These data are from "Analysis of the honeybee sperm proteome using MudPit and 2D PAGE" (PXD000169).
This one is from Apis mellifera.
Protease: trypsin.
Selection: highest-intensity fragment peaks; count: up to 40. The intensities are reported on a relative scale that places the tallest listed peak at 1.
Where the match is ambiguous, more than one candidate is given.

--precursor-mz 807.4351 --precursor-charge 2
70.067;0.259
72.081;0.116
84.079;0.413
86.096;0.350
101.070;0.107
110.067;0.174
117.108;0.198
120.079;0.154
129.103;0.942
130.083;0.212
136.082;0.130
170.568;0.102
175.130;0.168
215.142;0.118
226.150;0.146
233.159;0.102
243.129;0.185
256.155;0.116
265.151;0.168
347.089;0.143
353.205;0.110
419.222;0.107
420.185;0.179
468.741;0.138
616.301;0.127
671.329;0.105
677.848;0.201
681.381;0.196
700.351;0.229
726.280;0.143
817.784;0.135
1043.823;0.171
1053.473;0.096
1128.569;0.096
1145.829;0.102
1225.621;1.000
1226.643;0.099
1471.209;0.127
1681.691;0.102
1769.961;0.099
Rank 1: IFKPWEIADELPR
Probability correct: 85%
Other possibilities: another sequence or form [15%]
Modified residues: none | Chemical formula: C77H116N18O20 | Calculated monoisotopic mass: 1612.8613 Da | Error: -3.5 ppm | Backbone bonds with an ion: 3 of 12 | Source protein: Cytochrome b-c1 complex subunit 2, mitochondrial (552671, A0A7M7R8Q3) | Protein positions: 139-151 | Protein's organism: Apis mellifera | Neutral mass: 1612.856 Da
Assignments:
1225.621	y10
84.079	imm. K-NH3
86.096	imm. L/I
70.067	imm. P
700.351	y6
120.079	imm. F
233.159	a2
1226.643	y10 isotope
1128.569	y9